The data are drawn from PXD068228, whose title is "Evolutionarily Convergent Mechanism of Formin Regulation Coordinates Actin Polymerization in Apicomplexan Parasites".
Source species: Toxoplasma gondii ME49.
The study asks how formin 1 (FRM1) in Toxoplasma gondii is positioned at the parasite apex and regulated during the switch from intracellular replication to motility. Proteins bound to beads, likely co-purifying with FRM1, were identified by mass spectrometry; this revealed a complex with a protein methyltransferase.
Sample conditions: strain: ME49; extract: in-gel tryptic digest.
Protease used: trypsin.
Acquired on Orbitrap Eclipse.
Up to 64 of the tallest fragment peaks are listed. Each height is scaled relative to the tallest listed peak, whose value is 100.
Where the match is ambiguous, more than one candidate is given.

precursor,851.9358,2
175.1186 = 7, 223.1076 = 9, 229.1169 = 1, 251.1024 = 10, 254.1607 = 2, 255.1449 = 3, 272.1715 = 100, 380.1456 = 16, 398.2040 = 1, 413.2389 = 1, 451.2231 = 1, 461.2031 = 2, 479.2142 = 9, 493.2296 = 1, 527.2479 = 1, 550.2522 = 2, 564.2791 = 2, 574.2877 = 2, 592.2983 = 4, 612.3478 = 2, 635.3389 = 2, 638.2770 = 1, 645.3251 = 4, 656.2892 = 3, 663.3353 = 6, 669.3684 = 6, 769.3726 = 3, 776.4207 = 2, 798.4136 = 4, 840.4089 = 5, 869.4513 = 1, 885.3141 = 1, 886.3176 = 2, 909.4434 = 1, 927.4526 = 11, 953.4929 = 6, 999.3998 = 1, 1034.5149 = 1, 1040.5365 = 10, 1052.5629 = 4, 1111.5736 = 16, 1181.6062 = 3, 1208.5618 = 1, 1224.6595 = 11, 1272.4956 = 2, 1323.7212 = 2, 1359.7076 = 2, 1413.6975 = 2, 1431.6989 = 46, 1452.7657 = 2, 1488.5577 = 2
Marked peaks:
  175.1186 y1
  223.1076 a2
  229.1169 EV internal
  251.1024 b2
  254.1607 y2-H2O
  255.1449 y2-NH3
  272.1715 y2
  380.1456 b3
  398.2040 GPKD internal
  413.2389 EVLA internal
  461.2031 b4-H2O
  479.2142 b4
  574.2877 b5-H2O
  592.2983 b5
  612.3478 y5
  635.3389 a6
  645.3251 b6-H2O
  663.3353 b6
  669.3684 y6
  776.4207 b7
  798.4136 y7
  909.4434 y8-H2O
  927.4526 y8
  1040.5365 y9
  1111.5736 y10
  1224.6595 y11
  1323.7212 y12
  1413.6975 b13-H2O
  1431.6989 b13
  1452.7657 y13
ID: SYEVLAIEEGPKDPR
Estimated probability: 0.99
Mods: none; Monoisotopic mass: 1701.8574 Da; Explained intensity: 87%; Protein match: Uncharacterized protein (TGME49_308860, A0A125YYN9); Location: 140-154; Order taken from the database: S1-Y2, P11-D13